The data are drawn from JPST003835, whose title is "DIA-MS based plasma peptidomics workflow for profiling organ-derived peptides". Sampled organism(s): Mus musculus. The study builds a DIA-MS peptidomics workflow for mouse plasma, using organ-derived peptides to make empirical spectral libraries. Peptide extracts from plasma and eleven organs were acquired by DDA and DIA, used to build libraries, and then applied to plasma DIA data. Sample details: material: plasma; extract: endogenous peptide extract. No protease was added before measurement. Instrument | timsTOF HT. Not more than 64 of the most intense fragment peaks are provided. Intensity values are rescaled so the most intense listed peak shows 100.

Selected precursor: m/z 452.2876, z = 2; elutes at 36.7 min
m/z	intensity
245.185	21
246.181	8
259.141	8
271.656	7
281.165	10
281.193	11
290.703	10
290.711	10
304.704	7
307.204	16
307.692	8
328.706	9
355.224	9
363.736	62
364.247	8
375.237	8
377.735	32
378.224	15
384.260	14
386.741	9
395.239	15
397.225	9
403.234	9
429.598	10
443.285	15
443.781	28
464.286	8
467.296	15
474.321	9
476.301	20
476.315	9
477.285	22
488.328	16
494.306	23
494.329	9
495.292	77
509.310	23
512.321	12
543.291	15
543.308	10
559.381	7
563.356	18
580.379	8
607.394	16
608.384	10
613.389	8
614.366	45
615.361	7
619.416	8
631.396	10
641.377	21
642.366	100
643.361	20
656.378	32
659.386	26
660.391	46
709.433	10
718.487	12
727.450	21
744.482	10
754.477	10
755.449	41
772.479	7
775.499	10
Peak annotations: 642.366 b6-NH3, 495.292 b5-NH3, 755.449 b7-NH3, 377.735 b7-H2O²⁺, 443.781 precursor-NH3²⁺, 659.386 b6, 494.306 b5-H2O, 641.377 b6-H2O, 245.185 y2, 395.239 b4-H2O, 378.224 b7-NH3²⁺, 443.285 precursor-H2O²⁺, 384.260 int GVKV, 718.487 y6, 512.321 b5, 631.396 a6, 744.482 a7, 775.499 y7, 386.741 b7²⁺, 375.237 int KVF, 619.416 y5, 772.479 b7
ID: QGVKVFLI (99%)
Elemental formula: C44H74N10O10
Share of listed intensity explained: 45%
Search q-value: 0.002
Species: Mus musculus
Measured neutral mass: 902.561 Da